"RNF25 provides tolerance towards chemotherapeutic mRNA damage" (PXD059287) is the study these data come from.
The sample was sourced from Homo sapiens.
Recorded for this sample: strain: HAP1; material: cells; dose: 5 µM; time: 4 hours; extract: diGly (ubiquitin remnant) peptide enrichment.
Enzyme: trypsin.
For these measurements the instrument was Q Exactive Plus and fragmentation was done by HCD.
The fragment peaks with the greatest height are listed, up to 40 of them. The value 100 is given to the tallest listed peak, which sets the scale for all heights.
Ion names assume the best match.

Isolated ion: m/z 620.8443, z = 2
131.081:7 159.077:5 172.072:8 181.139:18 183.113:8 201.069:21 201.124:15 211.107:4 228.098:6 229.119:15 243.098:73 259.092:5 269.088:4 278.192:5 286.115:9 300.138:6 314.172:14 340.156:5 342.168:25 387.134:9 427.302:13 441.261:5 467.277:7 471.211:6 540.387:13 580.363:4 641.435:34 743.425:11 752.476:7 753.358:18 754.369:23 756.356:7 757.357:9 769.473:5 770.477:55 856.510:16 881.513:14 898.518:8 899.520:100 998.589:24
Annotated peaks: 172.072 is b2; 269.088 is b3-NH3; 286.115 is b3; 467.277 is y4; 580.363 is y5; 743.425 is y6; 856.510 is y7
Peptide call: GNNVLYISTQK[Label:2H(4)] - 90%
Modifications: a SILAC label on K11; Precursor error: -1.7 ppm; Share of listed intensity explained: 9%; Bond coverage: 6 of 10; Protein match: U6 snRNA-associated Sm-like protein LSm6 (LSM6, P62312); Position in protein: 67-77; Protein's organism: Homo sapiens; Order not fixed by the main ion series: G1-N2, S8-K11